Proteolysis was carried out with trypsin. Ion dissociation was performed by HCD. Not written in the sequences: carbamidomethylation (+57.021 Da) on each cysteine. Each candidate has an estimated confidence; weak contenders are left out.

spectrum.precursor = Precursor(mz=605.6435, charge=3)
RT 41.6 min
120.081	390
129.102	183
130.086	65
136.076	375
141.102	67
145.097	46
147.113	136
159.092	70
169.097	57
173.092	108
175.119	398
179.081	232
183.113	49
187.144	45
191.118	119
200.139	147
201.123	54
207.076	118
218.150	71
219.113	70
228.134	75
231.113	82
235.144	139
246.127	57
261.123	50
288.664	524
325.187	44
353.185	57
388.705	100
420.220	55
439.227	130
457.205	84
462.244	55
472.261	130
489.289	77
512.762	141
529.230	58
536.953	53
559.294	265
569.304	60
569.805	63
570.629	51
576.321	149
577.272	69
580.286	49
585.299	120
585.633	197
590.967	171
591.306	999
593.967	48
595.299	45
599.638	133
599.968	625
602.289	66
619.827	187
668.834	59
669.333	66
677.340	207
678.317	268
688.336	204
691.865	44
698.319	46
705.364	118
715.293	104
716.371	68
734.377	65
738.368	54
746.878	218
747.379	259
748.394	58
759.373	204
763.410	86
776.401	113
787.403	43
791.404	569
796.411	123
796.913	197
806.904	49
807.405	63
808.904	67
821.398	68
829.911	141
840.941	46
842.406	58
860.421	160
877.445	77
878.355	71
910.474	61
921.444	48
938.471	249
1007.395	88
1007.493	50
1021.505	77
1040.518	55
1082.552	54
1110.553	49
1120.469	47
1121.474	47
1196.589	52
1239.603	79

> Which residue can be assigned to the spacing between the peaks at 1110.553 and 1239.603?
With a residue mass of 129.043, glutamate (E) matches the gap of 129.050.

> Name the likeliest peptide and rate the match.
[+43.0058]-YVRDTLFTAESGTRR
How sure: 0.99

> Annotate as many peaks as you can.
imm(F) at 120.08, imm(Y) at 136.08, int TA-28 at 145.10, int TA at 173.09, y1 at 175.12, a1 at 179.08, b1 at 207.08, y5^2+ at 288.66, y6^2+ at 353.19, y7^2+ at 388.71, y8^2+ at 439.23, b3 at 462.24, y4-17 at 472.26, y4 at 489.29, y9^2+ at 512.76, y14^3+ at 536.95, y5-17 at 559.29, y10^2+ at 569.30, y10^2+ isotope at 569.81, y5 at 576.32, b4 at 577.27, precursor-18^3+ at 599.64, precursor-17^3+ at 599.97, y11^2+ at 619.83, y12^2+ at 677.34, b5 at 678.32, y6-17 at 688.34, y6 at 705.36, y13-17^2+ at 746.88, y13-17^2+ isotope at 747.38, y7-17 at 759.37, a6 at 763.41, y7 at 776.40, b6 at 791.40, y14-17^2+ at 796.41, y14-17^2+ isotope at 796.91, y8-17 at 860.42, y8 at 877.45, a7 at 910.47, b7-17 at 921.44, b7 at 938.47, y9-17 at 1007.49, b8-18 at 1021.51, b9 at 1110.55, b10 at 1239.60